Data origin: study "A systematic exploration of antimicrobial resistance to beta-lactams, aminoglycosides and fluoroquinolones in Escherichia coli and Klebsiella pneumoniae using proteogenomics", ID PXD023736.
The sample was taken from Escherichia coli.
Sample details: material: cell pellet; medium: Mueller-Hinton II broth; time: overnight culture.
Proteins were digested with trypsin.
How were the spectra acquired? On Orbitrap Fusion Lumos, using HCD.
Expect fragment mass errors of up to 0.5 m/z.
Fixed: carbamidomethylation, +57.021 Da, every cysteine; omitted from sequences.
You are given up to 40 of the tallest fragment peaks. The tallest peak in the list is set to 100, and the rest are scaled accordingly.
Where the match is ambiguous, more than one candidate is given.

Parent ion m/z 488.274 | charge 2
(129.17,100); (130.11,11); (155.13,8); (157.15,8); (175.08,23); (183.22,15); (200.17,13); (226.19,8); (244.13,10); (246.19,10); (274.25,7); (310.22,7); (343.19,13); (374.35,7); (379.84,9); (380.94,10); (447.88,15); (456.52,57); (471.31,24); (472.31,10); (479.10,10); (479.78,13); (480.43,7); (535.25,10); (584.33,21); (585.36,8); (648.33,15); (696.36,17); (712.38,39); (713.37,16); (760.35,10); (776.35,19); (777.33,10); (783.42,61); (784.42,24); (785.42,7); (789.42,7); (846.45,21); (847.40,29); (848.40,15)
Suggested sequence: KAQLNM[+15.9949]VR 99%
Formula: C40H74N14O12S
Calculated monoisotopic mass: 974.5331 Da
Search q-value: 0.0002
Protein's organism: Escherichia coli
Fragment ions: y1-H2O 157.15, y1 175.08, b2 200.17, y2 274.25, b3-H2O 310.22, p-H2O^2 479.10, y4 535.25, y5 648.33, y6 776.35, y6 isotope 777.33, b7-H2O 783.42, y7 847.40, y7 isotope 848.40